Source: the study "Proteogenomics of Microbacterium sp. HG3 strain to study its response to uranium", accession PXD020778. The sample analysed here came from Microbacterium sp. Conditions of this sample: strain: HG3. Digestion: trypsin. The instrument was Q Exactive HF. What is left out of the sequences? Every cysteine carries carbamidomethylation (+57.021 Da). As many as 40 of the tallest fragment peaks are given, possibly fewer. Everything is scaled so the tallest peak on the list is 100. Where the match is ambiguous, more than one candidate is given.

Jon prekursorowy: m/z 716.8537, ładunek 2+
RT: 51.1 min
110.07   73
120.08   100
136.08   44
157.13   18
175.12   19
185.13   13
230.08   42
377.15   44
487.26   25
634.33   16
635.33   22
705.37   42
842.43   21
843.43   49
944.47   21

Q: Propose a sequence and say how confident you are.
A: NDFLTHAFPGSAR
Conf.: 0.99

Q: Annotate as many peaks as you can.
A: imm F at 120.08, imm H at 110.07, b(3) at 377.15, b(2) at 230.08, y(7) at 705.37, y(5) at 487.26, y(8) at 842.43, y(1) at 175.12, y(6) at 634.33

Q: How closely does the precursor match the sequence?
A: The theoretical m/z is 716.8520, which gives an error of +2.3 ppm.

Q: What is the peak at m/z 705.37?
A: The signal at m/z 705.37 is annotated y(7): the last 7 residues (AFPGSAR), charge 1+.

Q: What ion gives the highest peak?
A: m/z 120.08 is due to imm F, that is, the immonium ion of phenylalanine.

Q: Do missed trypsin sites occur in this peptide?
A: None.